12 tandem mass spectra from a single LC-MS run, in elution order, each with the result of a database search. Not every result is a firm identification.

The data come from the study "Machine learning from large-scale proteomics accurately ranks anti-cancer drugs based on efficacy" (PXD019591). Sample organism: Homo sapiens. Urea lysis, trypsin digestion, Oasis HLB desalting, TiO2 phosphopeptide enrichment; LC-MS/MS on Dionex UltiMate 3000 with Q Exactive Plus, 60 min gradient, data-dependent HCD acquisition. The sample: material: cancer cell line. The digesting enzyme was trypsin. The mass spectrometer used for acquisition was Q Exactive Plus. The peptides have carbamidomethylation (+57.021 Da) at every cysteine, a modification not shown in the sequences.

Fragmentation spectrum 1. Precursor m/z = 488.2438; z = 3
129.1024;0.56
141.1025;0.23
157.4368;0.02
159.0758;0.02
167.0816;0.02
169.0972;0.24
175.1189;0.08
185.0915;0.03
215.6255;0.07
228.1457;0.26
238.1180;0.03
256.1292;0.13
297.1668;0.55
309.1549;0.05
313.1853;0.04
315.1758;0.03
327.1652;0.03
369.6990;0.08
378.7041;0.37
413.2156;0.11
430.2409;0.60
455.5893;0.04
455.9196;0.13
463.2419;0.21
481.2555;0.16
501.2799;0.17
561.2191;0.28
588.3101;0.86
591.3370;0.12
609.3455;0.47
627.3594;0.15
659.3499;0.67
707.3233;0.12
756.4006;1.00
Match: RAS[Phospho]PSKPASAPASR, 0.95
Error: +0.4 ppm
Taxon: Homo sapiens
Ion assignments:
  756.4006 y8
  588.3101 y6
  659.3499 y7
  430.2409 y4
  297.1668 b3-H3PO4
  609.3455 b6-H3PO4
  378.7041 y8^2
  561.2191 b5-H2O
  228.1457 b2
  169.0972 int PA
  141.1025 int PA-CO
  501.2799 y5
  481.2555 b5-H3PO4
  256.1292 int PAS
  707.3233 b6
  413.2156 y4-NH3
  175.1189 y1
  369.6990 y8-H2O^2
  215.6255 y4^2
  313.1853 int PSK
  455.5893 precursor-H3PO4^3
  327.1652 int PASA
  238.1180 int PAS-H2O
  315.1758 y3-H2O
  185.0915 int PS
  167.0816 int PS-H2O
  159.0758 int AS

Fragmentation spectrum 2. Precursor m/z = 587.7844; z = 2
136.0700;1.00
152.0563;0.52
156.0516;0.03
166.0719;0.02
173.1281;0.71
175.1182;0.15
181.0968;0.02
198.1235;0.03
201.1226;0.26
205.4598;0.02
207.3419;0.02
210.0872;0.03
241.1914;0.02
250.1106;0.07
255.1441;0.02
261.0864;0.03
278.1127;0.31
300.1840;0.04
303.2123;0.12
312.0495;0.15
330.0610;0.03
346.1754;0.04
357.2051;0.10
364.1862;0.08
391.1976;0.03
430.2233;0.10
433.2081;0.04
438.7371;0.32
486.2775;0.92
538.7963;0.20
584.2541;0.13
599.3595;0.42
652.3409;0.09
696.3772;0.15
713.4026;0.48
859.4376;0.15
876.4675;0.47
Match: SLYNLGGS[Phospho]KR, 0.99
Error: -0.1 ppm
Taxon: Homo sapiens
Ion assignments:
  486.2775 y5-H3PO4
  173.1281 a2
  713.4026 y7-H3PO4
  876.4675 y8-H3PO4
  599.3595 y6-H3PO4
  438.7371 y8-H3PO4^2
  278.1127 int YN
  201.1226 b2
  538.7963 precursor-H3PO4^2
  175.1182 y1
  584.2541 y5
  303.2123 y2
  357.2051 y7-H3PO4^2
  364.1862 b3
  346.1754 b3-H2O
  300.1840 y6-H3PO4^2
  391.1976 int LYN

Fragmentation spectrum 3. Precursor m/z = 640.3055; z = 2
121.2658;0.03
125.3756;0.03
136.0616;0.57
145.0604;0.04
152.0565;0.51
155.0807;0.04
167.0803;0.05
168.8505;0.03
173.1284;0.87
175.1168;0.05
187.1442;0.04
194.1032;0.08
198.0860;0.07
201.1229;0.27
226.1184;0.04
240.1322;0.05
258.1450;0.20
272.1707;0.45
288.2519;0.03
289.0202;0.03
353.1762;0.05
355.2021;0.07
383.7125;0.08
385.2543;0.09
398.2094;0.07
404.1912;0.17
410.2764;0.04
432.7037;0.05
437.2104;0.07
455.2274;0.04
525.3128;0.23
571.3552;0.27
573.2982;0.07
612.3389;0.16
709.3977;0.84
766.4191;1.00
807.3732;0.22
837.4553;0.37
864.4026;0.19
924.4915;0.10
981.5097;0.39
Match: SLGSAGPSGT[Phospho]LPR, 0.80 / SLGSAGPS[Phospho]GTLPR, 0.15
Localization is not certain.
Taxon: Homo sapiens
Ion assignments, assuming the first:
  766.4191 y8-H3PO4
  173.1284 a2
  709.3977 y7-H3PO4
  272.1707 y2
  981.5097 y11-H3PO4
  837.4553 y9-H3PO4
  201.1229 b2
  525.3128 y5-H3PO4
  807.3732 y7
  258.1450 b3
  864.4026 y8
  404.1912 y7^2
  612.3389 y6-H3PO4
  924.4915 y10-H3PO4
  385.2543 y3
  383.7125 y8-H3PO4^2
  355.2021 y7-H3PO4^2
  432.7037 y8^2
  175.1168 y1
  240.1322 b3-H2O
  455.2274 b6-H2O
  226.1184 int AGP
  155.0807 int GP
  145.0604 int GS

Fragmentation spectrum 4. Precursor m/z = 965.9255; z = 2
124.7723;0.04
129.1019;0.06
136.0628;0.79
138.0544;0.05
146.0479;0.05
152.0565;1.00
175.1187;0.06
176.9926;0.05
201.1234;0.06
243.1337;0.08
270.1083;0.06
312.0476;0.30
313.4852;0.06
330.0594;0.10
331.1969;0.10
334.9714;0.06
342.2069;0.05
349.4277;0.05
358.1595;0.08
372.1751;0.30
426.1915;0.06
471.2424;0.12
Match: IEEVLSPEGS[Phospho]PSKS[Phospho]PSK, 0.30 / IEEVLS[Phospho]PEGSPSKS[Phospho]PSK, 0.20 / IEEVLSPEGSPS[Phospho]KS[Phospho]PSK, 0.10 / IEEVLSPEGS[Phospho]PS[Phospho]KSPSK, 0.10
Localization is not certain.
Ion assignments, assuming the first:
  372.1751 b3
  471.2424 b4
  331.1969 y3
  243.1337 b2
  129.1019 y1-H2O

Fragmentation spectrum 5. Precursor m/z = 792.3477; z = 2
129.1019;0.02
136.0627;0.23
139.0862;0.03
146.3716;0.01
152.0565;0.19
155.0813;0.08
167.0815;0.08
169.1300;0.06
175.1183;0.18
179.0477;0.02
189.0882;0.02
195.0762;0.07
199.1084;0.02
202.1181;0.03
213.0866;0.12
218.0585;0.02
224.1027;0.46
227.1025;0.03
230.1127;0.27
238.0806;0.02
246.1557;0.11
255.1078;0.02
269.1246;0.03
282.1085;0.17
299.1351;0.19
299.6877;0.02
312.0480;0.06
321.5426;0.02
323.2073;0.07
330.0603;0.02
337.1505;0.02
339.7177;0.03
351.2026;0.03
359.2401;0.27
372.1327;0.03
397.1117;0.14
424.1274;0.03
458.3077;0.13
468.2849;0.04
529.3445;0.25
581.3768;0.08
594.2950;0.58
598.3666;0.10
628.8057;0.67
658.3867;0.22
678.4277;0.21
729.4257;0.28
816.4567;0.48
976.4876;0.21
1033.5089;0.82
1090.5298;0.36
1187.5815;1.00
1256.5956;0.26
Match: TQS[Phospho]PGGCSAEAVLAR, 0.99
Error: -0.1 ppm
Taxon: Homo sapiens
Ion assignments:
  1187.5815 y12
  1033.5089 y10
  628.8057 y13-H3PO4^2
  594.2950 y12^2
  816.4567 y8
  1090.5298 y11
  729.4257 y7
  230.1127 b2
  359.2401 y3
  1256.5956 y13-H3PO4
  529.3445 y5
  658.3867 y6
  976.4876 y9
  299.1351 b3-H3PO4
  175.1183 y1
  397.1117 b3
  458.3077 y4
  213.0866 b2-NH3
  246.1557 y2
  155.0813 int PG
  372.1327 int PGGC
  202.1181 a2
  218.0585 int GC

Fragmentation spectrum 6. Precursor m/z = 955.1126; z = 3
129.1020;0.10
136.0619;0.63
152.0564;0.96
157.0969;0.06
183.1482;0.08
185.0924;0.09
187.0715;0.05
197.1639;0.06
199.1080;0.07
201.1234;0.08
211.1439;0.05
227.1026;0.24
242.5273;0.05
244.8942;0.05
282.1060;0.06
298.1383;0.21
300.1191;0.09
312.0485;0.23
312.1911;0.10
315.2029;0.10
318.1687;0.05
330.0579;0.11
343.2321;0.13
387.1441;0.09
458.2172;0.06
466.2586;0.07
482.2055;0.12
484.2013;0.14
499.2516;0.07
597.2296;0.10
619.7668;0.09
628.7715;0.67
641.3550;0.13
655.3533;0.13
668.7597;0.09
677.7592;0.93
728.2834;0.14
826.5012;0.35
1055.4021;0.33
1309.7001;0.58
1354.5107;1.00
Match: KTLPLTTAPEAGEVTPSDSGGQEDS[Phospho]PAK, 0.90
Error: -0.4 ppm
Taxon: Homo sapiens
Ion assignments:
  1354.5107 y13
  677.7592 y13^2
  628.7715 y13-H3PO4^2
  1309.7001 b13
  826.5012 b8
  1055.4021 y10
  227.1026 int PE
  298.1383 int APE
  728.2834 y14^2
  484.2013 int PEAGE
  343.2321 b3
  655.3533 b13^2
  482.2055 y4
  597.2296 y5
  129.1020 y1-H2O
  312.1911 int TLP
  315.2029 y3
  668.7597 y13-H2O^2
  300.1191 int PSD
  185.0924 int PS
  183.1482 int LP-CO
  201.1234 y2-NH3
  199.1080 int TP
  499.2516 y5-H3PO4
  282.1060 int PSD-H2O
  157.0969 int PS-CO
  187.0715 int GE
  211.1439 int LP

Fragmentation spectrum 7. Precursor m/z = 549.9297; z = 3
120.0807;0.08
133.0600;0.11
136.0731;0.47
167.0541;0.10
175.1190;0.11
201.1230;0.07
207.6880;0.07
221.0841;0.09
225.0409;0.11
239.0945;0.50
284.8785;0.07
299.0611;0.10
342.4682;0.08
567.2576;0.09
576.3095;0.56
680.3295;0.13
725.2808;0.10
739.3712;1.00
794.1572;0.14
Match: LSS[Phospho]ATANALYSSNLR, 0.50 / LSSAT[Phospho]ANALYSSNLR, 0.30 / LS[Phospho]SATANALYSSNLR, 0.10
Localization is not certain.
Taxon: Homo sapiens
Ion assignments, assuming the first:
  739.3712 y6
  576.3095 y5
  136.0731 imm(Y)
  175.1190 y1
  725.2808 b7
  201.1230 b2

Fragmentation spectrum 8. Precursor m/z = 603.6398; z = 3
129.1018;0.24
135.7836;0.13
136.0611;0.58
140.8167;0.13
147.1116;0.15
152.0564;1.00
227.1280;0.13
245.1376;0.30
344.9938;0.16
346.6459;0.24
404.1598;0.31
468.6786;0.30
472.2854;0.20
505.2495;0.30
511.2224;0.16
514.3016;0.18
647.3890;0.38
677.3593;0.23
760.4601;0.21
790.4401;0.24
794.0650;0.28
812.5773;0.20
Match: RRS[Phospho]PDDELLYLPVR, 0.90
Error: -0.3 ppm
Taxon: Homo sapiens
Ion assignments:
  647.3890 y5
  404.1598 b6^2
  468.6786 b7^2
  346.6459 b5^2
  760.4601 y6

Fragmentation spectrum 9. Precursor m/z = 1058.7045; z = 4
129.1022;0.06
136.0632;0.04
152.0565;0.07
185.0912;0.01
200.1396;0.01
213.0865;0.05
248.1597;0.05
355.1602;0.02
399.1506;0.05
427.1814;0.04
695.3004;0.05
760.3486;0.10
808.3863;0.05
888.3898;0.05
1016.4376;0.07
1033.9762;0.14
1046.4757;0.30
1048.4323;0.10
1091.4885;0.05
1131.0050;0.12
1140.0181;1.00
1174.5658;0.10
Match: EKDAESVECPDADS[Phospho]LNIPDVDEEGYSIKPETNQNDTK, 0.55
Ion assignments:
  1140.0181 y20^2
  1046.4757 y9
  1033.9762 y18^2
  1131.0050 y20-H2O^2
  760.3486 y20^3
  1048.4323 b9
  1174.5658 y10
  129.1022 y1-H2O
  213.0865 int PD
  248.1597 y2
  888.3898 b8
  399.1506 int PDAD
  1091.4885 y19^2
  427.1814 b4-NH3
  355.1602 b3-H2O
  185.0912 int PD-CO

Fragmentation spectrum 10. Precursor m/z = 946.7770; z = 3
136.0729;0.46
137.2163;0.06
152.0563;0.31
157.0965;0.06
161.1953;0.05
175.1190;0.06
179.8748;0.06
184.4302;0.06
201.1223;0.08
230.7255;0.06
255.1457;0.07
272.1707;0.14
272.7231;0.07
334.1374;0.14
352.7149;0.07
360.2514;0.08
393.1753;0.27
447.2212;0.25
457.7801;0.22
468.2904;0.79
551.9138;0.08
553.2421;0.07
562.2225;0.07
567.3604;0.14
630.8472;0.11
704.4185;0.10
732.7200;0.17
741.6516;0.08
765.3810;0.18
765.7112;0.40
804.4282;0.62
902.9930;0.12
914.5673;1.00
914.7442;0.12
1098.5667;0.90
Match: ISYT[Phospho]PPES[Phospho]PVPSYASSTPLHVPVPR, 0.80 / IS[Phospho]YTPPES[Phospho]PVPSYASSTPLHVPVPR, 0.05
Localization is not certain.
Taxon: Homo sapiens
Ion assignments, assuming the first:
  914.5673 y8
  1098.5667 y21-H3PO4^2
  468.2904 y4
  804.4282 y15^2
  136.0729 imm(Y)
  447.2212 b4-H3PO4
  457.7801 y8^2
  567.3604 y5
  272.1707 y2
  630.8472 y12^2
  704.4185 y6
  201.1223 b2
  352.7149 y6^2
  255.1457 y2-NH3
  175.1190 y1

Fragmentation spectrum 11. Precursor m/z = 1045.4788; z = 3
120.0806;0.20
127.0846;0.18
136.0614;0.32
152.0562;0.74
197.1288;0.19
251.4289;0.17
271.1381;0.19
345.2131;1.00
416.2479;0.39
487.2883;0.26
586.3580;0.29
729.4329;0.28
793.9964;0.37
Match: GS[Phospho]PPLPAGPVPSQDITLS[Phospho]SEEEAEVAAPTK, 0.15 / GS[Phospho]PPLPAGPVPSQDITLSS[Phospho]EEEAEVAAPTK, 0.05 / GSPPLPAGPVPSQDITLS[Phospho]S[Phospho]EEEAEVAAPTK, 0.05 / GS[Phospho]PPLPAGPVPSQDIT[Phospho]LSSEEEAEVAAPTK, 0.05
Localization is not certain.
Ion assignments, assuming the first:
  345.2131 y3
  416.2479 y4
  586.3580 y6
  487.2883 y5
  197.1288 int PV

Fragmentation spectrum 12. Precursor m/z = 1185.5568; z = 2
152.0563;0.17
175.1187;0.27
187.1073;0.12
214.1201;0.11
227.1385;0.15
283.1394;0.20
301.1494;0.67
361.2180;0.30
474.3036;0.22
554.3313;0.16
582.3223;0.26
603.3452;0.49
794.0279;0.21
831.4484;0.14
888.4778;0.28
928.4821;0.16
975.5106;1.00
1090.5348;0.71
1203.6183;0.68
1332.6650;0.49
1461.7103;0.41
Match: SVNVS[Phospho]LTQEELDSGLDELSVR, 0.85 / SVNVSLT[Phospho]QEELDSGLDELSVR, 0.10
Localization is not certain.
Error: -0.4 ppm
Taxon: Homo sapiens
Ion assignments, assuming the first:
  975.5106 y9
  1090.5348 y10
  1203.6183 y11
  301.1494 b3
  1332.6650 y12
  603.3452 y5
  1461.7103 y13
  361.2180 y3
  888.4778 y8
  175.1187 y1
  582.3223 b6-H3PO4
  474.3036 y4
  283.1394 b3-H2O
  831.4484 y7
  187.1073 b2
  214.1201 int VN